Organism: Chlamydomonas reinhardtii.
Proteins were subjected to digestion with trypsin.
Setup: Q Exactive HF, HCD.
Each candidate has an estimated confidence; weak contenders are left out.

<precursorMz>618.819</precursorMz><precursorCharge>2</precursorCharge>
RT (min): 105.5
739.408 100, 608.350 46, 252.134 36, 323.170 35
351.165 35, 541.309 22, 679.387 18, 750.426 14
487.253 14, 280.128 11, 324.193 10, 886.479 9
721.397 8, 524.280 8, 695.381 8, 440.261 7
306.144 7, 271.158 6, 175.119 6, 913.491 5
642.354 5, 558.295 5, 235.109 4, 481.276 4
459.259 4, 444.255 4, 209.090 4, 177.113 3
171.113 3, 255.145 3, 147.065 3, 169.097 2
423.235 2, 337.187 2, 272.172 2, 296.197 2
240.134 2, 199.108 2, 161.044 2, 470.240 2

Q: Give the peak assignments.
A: 175.119 (y(1)), 444.255 (y(4)), 541.309 (y(5)), 642.354 (y(6)), 739.408 (y(7)), 886.479 (y(8)), 209.090 (b(2)), 280.128 (b(3)), 351.165 (b(4)), 524.280 (y(5)-17), 721.397 (y(7)-18), 252.134 (a(3)), 323.170 (a(4)), 169.097 (int. PA), 171.113 (int. PT-28), 199.108 (int. PT), 240.134 (int. PAA)

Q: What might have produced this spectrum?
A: (-17.03)-QPAAFPTPPTAR
Posterior probability: 99%